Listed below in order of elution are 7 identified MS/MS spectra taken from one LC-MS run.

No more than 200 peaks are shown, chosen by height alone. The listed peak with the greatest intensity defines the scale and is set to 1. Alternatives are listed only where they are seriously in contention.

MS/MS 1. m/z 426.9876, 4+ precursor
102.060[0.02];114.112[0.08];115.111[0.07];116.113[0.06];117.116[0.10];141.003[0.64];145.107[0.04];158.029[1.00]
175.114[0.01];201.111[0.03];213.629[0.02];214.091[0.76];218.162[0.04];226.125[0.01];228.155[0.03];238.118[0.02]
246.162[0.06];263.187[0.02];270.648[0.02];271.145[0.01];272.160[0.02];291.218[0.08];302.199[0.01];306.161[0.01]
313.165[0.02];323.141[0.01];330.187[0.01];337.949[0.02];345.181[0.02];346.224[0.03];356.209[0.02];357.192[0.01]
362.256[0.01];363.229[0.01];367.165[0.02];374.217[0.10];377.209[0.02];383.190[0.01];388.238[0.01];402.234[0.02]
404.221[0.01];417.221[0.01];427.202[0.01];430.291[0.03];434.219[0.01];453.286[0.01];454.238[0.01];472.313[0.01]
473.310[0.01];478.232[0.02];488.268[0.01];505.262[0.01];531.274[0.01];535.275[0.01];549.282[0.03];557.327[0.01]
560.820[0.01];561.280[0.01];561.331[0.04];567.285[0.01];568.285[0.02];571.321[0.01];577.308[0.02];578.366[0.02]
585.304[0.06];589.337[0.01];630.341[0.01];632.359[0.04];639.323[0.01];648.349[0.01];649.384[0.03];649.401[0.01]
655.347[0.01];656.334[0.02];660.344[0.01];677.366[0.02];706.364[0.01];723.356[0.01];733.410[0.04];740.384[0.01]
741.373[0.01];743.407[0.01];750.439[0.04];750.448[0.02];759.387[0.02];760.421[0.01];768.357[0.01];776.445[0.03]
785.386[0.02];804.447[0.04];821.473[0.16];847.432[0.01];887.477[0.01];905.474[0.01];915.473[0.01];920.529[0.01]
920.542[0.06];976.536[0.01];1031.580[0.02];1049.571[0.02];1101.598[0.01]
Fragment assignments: 821.473 [y6]; 117.116 [tag reporter]; 374.217 [b2]; 291.218 [y1]; 114.112 [tag reporter]; 115.111 [tag reporter]; 920.542 [y7]; 116.113 [tag reporter]; 585.304 [b4]; 218.162 [a1]; 632.359 [y4-NH3]; 561.331 [y3-NH3]; 733.410 [y5-NH3]; 750.439 [y5]; 804.447 [y6-NH3]; 346.224 [a2]; 430.291 [y2-NH3]; 402.234 [y6-H2O++]; 1031.580 [y8-H2O]; 656.334 [b5]; 785.386 [b6]; 356.209 [b2-H2O]; 272.160 [internal VAT]; 578.366 [y3]; 568.285 [b4-NH3]; 1049.571 [y8]; 649.401 [y4]; 357.192 [b2-NH3]; 454.238 [b3-NH3]; 768.357 [b6-NH3]; 560.820 [y9++]; 639.323 [b5-NH3]
Candidate: [iTRAQ4plex]-TQPNAEVATAMRK[iTRAQ4plex] (confident, 99%)
Formula: C66[13C]6H125N21[15N]2O22S; Precursor mass error: -1.1 ppm

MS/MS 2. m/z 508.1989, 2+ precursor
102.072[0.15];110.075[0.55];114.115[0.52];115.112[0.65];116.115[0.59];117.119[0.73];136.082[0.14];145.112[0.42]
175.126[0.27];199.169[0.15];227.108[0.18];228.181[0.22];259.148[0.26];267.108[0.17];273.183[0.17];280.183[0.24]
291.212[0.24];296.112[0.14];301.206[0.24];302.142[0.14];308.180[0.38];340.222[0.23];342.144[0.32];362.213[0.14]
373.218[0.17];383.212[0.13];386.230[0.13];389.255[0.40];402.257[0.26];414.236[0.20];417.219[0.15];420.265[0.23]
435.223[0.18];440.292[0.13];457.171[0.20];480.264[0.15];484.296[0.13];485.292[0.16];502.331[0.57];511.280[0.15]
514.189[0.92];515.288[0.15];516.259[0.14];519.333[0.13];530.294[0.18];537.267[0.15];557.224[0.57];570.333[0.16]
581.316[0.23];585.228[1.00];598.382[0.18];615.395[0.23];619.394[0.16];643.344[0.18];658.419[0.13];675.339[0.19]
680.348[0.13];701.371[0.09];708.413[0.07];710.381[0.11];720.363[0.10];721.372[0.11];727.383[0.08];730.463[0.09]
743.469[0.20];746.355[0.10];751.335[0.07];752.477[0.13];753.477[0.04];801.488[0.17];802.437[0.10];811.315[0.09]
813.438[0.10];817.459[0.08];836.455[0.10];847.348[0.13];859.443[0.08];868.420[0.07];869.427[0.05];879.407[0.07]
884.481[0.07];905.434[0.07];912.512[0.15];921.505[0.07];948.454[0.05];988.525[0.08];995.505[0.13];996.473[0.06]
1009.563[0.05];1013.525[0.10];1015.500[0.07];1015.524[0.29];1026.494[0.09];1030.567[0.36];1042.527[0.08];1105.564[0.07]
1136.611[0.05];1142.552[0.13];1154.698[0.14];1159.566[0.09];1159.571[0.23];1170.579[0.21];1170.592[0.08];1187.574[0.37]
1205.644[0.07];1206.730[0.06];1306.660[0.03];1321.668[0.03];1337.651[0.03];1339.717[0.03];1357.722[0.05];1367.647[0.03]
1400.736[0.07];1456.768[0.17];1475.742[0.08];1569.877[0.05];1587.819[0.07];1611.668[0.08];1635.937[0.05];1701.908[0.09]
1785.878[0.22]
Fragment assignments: 585.228 [b4]; 514.189 [b3]; 117.119 [tag reporter]; 115.112 [tag reporter]; 116.115 [tag reporter]; 114.115 [tag reporter]; 280.183 [a1]; 457.171 [b2]; 811.315 [b6]
Candidate: [iTRAQ4plex]-YC[Methylthio]GAPEDA (fairly confident, 90%)
Formula: C39[13C]3H62N9[15N]O15S2; Precursor mass error: -7.5 ppm

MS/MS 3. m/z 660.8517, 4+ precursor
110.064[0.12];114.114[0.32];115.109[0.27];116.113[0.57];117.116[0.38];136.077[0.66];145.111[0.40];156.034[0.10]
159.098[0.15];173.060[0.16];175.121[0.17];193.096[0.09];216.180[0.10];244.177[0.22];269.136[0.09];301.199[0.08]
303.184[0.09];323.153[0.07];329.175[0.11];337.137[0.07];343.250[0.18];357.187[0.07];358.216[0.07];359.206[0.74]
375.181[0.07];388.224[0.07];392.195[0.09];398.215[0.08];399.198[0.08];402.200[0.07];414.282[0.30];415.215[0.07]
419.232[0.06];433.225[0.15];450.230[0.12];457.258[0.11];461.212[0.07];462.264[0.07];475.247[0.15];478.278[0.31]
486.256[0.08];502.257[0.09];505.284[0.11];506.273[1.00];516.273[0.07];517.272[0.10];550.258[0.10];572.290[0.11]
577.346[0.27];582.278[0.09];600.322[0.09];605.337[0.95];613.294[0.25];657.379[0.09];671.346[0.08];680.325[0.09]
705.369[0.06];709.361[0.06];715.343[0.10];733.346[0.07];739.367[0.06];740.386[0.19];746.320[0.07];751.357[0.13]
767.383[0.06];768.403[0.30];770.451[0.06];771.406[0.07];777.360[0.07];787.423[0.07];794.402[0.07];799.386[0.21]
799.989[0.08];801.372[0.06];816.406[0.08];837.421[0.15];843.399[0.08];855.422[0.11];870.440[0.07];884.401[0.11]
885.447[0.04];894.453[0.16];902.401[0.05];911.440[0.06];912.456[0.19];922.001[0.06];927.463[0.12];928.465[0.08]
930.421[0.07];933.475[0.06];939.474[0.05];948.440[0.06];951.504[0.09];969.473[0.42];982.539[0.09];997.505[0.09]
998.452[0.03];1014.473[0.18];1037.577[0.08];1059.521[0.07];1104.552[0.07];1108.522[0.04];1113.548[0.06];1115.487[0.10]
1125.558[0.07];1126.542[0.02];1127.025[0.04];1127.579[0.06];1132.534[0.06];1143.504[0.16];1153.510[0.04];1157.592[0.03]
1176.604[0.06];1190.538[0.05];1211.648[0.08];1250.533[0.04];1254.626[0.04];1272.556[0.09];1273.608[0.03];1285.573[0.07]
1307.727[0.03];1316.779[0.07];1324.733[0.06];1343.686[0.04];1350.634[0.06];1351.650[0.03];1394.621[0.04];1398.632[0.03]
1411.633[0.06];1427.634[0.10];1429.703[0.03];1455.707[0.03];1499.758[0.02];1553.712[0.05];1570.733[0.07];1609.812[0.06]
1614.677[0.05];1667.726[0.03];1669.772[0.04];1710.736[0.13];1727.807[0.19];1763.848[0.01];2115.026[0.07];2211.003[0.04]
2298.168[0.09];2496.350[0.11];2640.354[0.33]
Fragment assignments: 136.077 [Imm-Y]; 116.113 [tag reporter]; 145.111 [cleaved tag]; 117.116 [tag reporter]; 114.114 [tag reporter]; 414.282 [b3]; 115.109 [tag reporter]; 244.177 [b1]; 799.386 [y5]; 1727.807 [y13]; 343.250 [b2]; 1014.473 [y7]; 175.121 [y1]; 1143.504 [y8]; 433.225 [y3-NH3]; 1710.736 [y13-NH3]; 927.463 [y6]; 216.180 [a1]; 2298.168 [y17]; 1272.556 [y9]; 928.465 [y6 iso1]; 1411.633 [y10-NH3]
Candidate: [iTRAQ4plex]-VVALNK[iTRAQ4plex]PSDREESQWYFQR (confident, 99%)
Formula: C113[13C]6H182N32[15N]2O34; Precursor mass error: +2.9 ppm

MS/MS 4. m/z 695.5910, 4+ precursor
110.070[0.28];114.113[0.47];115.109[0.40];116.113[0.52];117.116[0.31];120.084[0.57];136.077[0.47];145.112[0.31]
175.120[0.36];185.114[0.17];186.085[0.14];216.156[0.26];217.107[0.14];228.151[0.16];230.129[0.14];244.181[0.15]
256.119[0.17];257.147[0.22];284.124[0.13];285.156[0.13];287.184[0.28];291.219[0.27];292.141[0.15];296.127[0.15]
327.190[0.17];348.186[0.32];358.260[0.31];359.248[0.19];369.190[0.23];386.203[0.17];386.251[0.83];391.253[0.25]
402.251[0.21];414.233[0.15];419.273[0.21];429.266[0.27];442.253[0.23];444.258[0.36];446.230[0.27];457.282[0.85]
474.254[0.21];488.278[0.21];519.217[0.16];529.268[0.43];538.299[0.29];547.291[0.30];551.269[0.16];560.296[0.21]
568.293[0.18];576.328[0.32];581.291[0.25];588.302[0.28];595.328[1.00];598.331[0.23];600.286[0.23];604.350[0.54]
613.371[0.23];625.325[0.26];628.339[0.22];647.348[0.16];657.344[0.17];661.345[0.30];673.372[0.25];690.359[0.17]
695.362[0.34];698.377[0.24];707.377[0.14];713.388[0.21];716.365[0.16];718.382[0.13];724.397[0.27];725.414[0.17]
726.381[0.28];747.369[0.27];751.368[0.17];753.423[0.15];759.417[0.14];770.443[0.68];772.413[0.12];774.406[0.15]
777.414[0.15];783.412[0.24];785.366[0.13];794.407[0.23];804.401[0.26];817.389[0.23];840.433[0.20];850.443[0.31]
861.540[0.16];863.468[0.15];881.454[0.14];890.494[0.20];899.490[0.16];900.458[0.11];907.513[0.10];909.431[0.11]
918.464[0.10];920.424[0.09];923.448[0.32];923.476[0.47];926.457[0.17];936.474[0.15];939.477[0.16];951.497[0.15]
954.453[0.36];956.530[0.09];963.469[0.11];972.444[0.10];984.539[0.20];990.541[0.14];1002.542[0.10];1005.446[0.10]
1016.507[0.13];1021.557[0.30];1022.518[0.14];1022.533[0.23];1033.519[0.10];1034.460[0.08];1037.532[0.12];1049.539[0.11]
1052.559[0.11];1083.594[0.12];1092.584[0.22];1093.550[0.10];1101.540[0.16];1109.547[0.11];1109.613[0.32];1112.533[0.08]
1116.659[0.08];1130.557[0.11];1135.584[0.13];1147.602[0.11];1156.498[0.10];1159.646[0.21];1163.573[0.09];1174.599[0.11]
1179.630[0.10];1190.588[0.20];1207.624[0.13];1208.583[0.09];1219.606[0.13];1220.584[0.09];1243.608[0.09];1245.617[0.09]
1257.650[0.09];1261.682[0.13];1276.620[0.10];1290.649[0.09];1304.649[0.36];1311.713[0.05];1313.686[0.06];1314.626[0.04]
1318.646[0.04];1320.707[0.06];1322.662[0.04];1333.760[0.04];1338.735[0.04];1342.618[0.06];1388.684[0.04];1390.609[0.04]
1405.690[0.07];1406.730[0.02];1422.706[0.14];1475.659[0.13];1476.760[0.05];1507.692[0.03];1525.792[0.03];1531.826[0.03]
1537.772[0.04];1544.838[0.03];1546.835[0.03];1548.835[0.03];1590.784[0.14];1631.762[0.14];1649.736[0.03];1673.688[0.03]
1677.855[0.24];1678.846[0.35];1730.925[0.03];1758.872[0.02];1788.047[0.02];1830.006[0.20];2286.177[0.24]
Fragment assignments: 595.328 [b4]; 116.113 [tag reporter]; 114.113 [tag reporter]; 115.109 [tag reporter]; 954.453 [b8]; 1304.649 [y11-NH3]; 175.120 [y1]; 1678.846 [y15]; 1109.613 [y9]; 117.116 [tag reporter]; 661.345 [y11++]; 110.070 [Imm-H]; 726.381 [b5]; 724.397 [y6]; 804.401 [y14++]; 391.253 [b2]; 783.412 [b6]; 1092.584 [y9-NH3]; 560.296 [y15+++]; 488.278 [y4]; 840.433 [b7]; 1101.540 [b9]; 863.468 [y7-NH3]; 244.181 [b1]; 990.541 [y8-H2O]; 1590.784 [y14-NH3]; 707.377 [y6-NH3]; 1207.624 [y10-NH3]; 1112.533 [y21-H2O++]; 1476.760 [y13-NH3]
Candidate: [iTRAQ4plex]-VFFGMGGNFANATPDTQRVHEALR (confident, 99%)
Formula: C120[13C]3H187N36[15N]O35S; Precursor mass error: -15.6 ppm

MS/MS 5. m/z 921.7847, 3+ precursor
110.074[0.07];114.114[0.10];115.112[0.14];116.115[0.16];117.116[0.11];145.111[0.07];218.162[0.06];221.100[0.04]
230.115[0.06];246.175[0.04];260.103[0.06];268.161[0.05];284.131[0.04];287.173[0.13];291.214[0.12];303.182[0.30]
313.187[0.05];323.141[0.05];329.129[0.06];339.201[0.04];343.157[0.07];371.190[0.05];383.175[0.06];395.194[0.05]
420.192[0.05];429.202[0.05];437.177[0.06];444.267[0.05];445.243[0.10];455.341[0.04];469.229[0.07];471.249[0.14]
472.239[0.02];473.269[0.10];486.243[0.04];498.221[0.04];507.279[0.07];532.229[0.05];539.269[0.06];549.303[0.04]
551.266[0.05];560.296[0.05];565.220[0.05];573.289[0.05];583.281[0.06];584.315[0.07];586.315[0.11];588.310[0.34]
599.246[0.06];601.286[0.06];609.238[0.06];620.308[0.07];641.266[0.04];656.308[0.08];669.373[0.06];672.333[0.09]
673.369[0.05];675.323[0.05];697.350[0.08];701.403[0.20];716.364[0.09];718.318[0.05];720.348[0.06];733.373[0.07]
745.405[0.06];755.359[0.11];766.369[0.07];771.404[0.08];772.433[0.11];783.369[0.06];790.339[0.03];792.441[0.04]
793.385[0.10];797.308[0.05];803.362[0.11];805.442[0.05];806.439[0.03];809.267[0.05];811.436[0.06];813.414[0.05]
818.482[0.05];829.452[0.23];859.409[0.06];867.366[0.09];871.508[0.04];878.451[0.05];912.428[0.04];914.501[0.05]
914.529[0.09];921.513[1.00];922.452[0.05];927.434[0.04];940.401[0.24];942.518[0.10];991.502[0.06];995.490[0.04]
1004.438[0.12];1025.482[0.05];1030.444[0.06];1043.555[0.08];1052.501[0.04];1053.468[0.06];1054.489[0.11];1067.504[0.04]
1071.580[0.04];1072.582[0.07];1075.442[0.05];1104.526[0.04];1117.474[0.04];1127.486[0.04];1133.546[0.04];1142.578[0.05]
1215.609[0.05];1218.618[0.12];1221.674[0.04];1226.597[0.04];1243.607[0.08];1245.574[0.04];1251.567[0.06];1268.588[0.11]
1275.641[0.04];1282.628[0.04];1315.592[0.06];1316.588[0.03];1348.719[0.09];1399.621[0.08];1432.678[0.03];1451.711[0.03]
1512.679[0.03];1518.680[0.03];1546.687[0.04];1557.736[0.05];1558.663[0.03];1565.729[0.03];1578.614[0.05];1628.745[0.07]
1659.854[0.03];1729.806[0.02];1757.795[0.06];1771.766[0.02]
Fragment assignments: 588.310 [b4]; 303.182 [y2]; 829.452 [b7]; 701.403 [b5]; 116.115 [tag reporter]; 115.112 [tag reporter]; 1004.438 [y8]; 772.433 [b6]; 117.116 [tag reporter]; 803.362 [y7-CH4SO]; 114.114 [tag reporter]; 867.366 [y7]; 145.111 [cleaved tag]; 1628.745 [y15-CH4SO]; 110.074 [Imm-H]; 230.115 [internal AGT]; 1757.795 [y16-CH4SO]; 218.162 [a1]; 811.436 [b7-H2O]; 1315.592 [y11-NH3]; 1546.687 [y13-H2O]; 1071.580 [b9]; 1316.588 [y11-NH3 iso1]
Candidate: [iTRAQ4plex]-TLNDLAGIEAGTMNTIHSM[Oxidation]TNDQR (fairly confident, 90%)
Formula: C109[13C]3H187N34[15N]O42S2; Precursor mass error: +8.6 ppm

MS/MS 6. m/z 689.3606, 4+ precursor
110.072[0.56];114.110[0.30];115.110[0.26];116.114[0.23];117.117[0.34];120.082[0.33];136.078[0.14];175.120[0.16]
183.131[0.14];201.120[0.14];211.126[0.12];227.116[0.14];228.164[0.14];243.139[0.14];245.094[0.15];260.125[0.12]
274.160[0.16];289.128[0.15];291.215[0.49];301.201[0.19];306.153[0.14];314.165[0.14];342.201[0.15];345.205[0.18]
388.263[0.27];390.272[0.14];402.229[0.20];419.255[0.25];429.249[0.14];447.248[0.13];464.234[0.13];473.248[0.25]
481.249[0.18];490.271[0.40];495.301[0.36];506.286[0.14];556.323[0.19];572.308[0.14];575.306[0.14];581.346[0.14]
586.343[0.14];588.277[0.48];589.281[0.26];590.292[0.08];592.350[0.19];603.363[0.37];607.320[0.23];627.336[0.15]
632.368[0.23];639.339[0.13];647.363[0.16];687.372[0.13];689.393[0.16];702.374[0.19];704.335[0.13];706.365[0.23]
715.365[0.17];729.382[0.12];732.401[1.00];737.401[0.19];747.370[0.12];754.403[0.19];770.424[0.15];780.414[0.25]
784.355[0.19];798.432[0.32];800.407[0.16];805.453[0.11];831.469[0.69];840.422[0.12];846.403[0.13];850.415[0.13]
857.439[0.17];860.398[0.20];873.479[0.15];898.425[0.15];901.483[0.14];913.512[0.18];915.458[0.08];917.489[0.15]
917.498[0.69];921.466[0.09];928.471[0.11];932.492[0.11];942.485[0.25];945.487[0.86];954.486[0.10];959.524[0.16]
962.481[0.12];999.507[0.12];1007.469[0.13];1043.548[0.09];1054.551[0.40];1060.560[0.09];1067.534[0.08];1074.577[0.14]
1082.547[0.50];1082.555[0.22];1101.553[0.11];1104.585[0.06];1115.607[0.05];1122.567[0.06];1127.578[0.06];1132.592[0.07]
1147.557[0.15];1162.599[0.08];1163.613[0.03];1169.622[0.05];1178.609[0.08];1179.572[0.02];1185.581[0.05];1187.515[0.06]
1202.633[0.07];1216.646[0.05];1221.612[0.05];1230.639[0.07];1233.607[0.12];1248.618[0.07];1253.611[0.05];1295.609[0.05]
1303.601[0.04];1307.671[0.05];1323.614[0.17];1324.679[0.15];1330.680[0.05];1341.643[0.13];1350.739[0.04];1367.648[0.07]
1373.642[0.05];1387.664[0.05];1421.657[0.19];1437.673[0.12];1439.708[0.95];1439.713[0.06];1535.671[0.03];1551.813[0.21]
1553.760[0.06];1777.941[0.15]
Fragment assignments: 732.401 [y6]; 1439.708 [b12]; 945.487 [b8]; 917.498 [a8]; 831.469 [y7]; 110.072 [Imm-H]; 490.271 [y4]; 603.363 [y5]; 117.117 [tag reporter]; 120.082 [Imm-F]; 798.432 [b7]; 114.110 [tag reporter]; 115.110 [tag reporter]; 473.248 [b8++]; 780.414 [b7-H2O]; 942.485 [y8-NH3]; 116.114 [tag reporter]; 1082.555 [b9]; 715.365 [y6-NH3]; 959.524 [y8]; 175.120 [y1]; 898.425 [b15++]; 1324.679 [b11]; 289.128 [y2-NH3]; 342.201 [internal VEL]; 586.343 [y5-NH3]; 306.153 [y2]; 429.249 [internal LALM]; 1074.577 [y9]; 962.481 [b16++]; 928.471 [b8-NH3]; 1067.534 [b18-H2O++]; 1178.609 [b10-NH3]; 1202.633 [y10]; 1307.671 [b11-NH3]; 1185.581 [y10-NH3]
Candidate: [iTRAQ4plex]-RQPGGGTFHIEDIQDQVELALMR (confident, 99%)
Formula: C116[13C]3H192N35[15N]O37S; Precursor mass error: +3.3 ppm

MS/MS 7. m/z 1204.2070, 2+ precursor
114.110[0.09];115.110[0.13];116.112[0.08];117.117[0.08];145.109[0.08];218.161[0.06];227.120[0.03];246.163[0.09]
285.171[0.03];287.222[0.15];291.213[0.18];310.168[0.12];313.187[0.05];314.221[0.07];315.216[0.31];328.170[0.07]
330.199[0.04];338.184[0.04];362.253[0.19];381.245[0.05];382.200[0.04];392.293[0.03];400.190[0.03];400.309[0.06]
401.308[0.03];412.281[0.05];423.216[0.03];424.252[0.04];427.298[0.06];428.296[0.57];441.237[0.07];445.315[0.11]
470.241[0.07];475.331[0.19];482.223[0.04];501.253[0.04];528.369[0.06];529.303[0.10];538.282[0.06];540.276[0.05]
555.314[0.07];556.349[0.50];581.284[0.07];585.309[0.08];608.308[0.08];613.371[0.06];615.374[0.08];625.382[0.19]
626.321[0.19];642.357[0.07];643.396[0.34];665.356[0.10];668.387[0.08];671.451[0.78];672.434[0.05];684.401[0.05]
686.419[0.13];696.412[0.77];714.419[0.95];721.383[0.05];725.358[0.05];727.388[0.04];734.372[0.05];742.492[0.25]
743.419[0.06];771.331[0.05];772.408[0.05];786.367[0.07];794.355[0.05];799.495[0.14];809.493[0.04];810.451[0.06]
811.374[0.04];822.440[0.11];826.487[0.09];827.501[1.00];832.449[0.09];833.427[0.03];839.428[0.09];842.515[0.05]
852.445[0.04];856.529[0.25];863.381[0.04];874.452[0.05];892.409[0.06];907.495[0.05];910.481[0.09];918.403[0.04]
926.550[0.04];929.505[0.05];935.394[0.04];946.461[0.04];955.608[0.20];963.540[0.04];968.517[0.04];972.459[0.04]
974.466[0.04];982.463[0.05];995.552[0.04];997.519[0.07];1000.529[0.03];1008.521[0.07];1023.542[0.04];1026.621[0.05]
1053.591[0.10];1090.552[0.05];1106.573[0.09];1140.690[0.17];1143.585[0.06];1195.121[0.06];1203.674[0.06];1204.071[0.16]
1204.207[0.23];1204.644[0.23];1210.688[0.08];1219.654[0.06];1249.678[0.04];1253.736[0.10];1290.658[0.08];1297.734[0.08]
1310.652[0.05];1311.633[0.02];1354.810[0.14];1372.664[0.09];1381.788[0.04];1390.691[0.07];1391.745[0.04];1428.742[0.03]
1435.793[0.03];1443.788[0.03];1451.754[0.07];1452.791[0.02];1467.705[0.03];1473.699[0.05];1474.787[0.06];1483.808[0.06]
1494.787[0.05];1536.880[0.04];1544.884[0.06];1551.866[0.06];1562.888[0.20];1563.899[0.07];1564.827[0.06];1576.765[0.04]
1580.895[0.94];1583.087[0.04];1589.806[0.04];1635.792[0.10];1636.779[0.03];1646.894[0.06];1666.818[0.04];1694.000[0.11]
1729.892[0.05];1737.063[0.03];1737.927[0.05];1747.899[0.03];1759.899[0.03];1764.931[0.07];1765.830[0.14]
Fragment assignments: 827.501 [b7]; 714.419 [b6]; 1580.895 [y14]; 671.451 [y5]; 696.412 [b6-H2O]; 428.296 [b3]; 556.349 [b4]; 643.396 [b5]; 315.216 [b2]; 742.492 [y6]; 856.529 [y7]; 1204.207 [p++]; 955.608 [y8]; 1562.888 [y14-H2O]; 475.331 [y3]; 362.253 [y2]; 625.382 [b5-H2O]; 291.213 [y1]; 1140.690 [y10]; 287.222 [a2]; 1354.810 [y12]; 115.110 [tag reporter]; 1694.000 [y15]; 1253.736 [y11]; 1053.591 [b9]; 114.110 [tag reporter]; 117.117 [tag reporter]; 145.109 [cleaved tag]; 116.112 [tag reporter]; 1563.899 [y14-H2O iso1]; 400.309 [a3]; 1551.866 [b14]; 381.245 [internal APVL]; 1026.621 [y9]; 809.493 [b7-H2O]; 1381.788 [b12]; 1435.793 [b13-NH3]; 401.308 [a3 iso1]; 1452.791 [b13]
Candidate: [iTRAQ4plex]-GILQSALPETINAVNAPVLAK[iTRAQ4plex] (confident, 99%)
Formula: C103[13C]6H187N27[15N]2O31; Precursor mass error: -4.0 ppm

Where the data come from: Taxonomy: Acidithiobacillus ferrooxidans ATCC 53993. Conditions of this sample: strain: ATCC 53993; material: cells; itraq mix: control (114), adapted to 100 mM CdSO4 (115), 60 min shock in 75 mM CdSO4 (116). The peptides result from digestion with trypsin. Spectra from TripleTOF 5600.